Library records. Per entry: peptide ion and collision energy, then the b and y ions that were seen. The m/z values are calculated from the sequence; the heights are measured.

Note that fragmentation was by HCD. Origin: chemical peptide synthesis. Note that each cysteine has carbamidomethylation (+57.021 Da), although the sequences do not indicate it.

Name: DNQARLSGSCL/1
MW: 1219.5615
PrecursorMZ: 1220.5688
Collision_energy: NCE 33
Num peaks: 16
230.077 30 b2
292.133 50 y2
358.136 130 b3
429.173 110 b4
523.218 40 y5
585.274 160 b5
636.302 100 y6
698.358 40 b6
785.390 30 b7
792.403 40 y7
842.411 20 b8
863.440 50 y8
929.444 20 b9
991.499 30 y9
1089.474 60 b10
1105.542 999 y10

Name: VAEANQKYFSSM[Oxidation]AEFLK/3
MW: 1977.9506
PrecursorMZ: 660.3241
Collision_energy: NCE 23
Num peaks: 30
147.113 73 y1
171.113 527 b2
260.197 36 y2
300.155 145 b3
371.193 109 b4
407.265 54 y3
421.210 73 y7++
452.730 73 b8++
464.726 73 y8++
526.264 54 b9++
536.308 36 y4
538.260 54 y9++
569.780 36 b10++
607.345 109 y5
613.294 54 b6
683.839 73 y11++
741.389 54 b7
747.869 73 y12++
754.380 91 y6
804.890 309 y13++
840.409 472 y14++
841.412 363 y7
904.452 109 b8
904.930 999 y15++
928.444 272 y8
940.448 581 y16++
1051.521 54 b9
1075.513 109 y9
1138.553 36 b10
1238.576 54 y10

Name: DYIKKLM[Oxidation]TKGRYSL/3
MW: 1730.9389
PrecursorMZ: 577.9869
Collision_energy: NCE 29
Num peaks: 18
132.102 270 y1
219.134 60 y2
279.098 370 b2
392.182 80 b3
412.735 50 y7++
454.749 30 b7++
486.253 100 y8++
520.277 80 b4
542.795 130 y9++
569.320 180 b9++
595.320 260 y5
597.831 40 b10++
606.842 490 y10++
648.372 30 b5
670.890 999 y11++
723.415 80 y6
727.432 719 y12++
824.462 110 y7

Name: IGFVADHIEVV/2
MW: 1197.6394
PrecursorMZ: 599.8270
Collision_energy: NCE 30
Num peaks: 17
118.086 460 y1
171.113 370 b2
217.155 519 y2
318.181 659 b3
417.250 60 b4
491.753 220 b9++
541.287 50 b10++
596.340 110 y5
711.367 100 y6
740.373 410 b7
782.404 480 y7
853.457 210 b8
881.473 310 y8
982.499 999 b9
1028.541 170 y9
1081.568 480 b10
1085.563 539 y10

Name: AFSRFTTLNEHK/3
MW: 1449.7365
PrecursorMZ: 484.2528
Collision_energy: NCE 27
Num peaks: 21
147.113 60 y1
207.111 20 y3++
219.113 80 b2
264.132 20 y4++
284.172 100 y2
320.674 50 y5++
355.685 10 b6++
371.198 30 y6++
406.208 50 b7++
413.214 30 y3
462.246 30 b4
527.257 220 y4
609.314 30 b5
616.823 999 y10++
640.341 140 y5
652.823 20 b11++
690.357 430 y11++
710.362 50 b6
741.389 100 y6
811.410 150 b7
1167.579 10 b10

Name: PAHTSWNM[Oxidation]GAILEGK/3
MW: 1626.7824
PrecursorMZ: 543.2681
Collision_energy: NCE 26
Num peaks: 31
147.113 40 y1
169.097 40 b2
204.134 410 y2
280.176 30 y5++
306.156 70 b3
333.177 190 y3
340.661 70 b6++
397.683 340 b7++
407.204 60 b4
417.723 170 y8++
446.261 500 y4
471.200 290 b8++
474.745 120 y9++
494.236 130 b5
499.711 190 b9++
535.230 220 b10++
559.345 709 y5
567.784 40 y10++
591.772 60 b11++
630.382 250 y6
680.315 110 b6
687.404 999 y7
712.835 20 b13++
730.354 20 y13++
741.346 60 b14++
794.358 300 b7
834.439 210 y8
948.482 80 y9
998.415 20 b9
1069.452 80 b10
1182.536 10 b11